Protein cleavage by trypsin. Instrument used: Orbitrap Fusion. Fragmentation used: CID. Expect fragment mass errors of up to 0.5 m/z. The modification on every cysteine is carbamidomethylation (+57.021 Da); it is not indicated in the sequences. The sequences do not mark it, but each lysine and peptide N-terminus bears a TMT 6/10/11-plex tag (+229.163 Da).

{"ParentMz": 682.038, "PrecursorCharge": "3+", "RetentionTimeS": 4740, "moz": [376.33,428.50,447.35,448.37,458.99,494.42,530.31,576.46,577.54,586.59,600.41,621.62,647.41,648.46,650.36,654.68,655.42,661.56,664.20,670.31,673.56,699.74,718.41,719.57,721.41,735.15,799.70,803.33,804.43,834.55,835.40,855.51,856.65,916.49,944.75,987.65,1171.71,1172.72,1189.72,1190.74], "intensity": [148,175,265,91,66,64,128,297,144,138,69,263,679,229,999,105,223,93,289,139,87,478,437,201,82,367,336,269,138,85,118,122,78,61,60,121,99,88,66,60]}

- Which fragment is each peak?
  y1 +K 376.33 | y2 +A 447.35 | y3 +E 576.46 | y4 +A 647.41 | y5 +A 718.41 | y6 +H 855.51 | y6^2 428.50 | y10^2 621.62 | b5 803.33 | b6 +L 916.49 | b6^2 458.99 | b7 +A 987.65 | b7^2 494.42 | b9 +TT 1189.72 | b10^2 +H 664.20 | b11^2 +A 699.74 | b12^2 +A 735.15 | b13^2 +E 799.70 | b14^2 +A 835.40 | b9-H2O^2 586.59 | y2 M+1 448.37 | y3 M+1 577.54 | y4 M+1 648.46 | y5 M+1 719.57 | b5 M+1 804.43 | y6 M+1 856.65 | b9 M+1 1190.74

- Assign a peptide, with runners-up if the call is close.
  SLEEDLATTHAAEAK, 0.99

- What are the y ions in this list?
  y1, y2, y3, y4, y5, y6 and y10.

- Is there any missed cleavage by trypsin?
  Count: 0.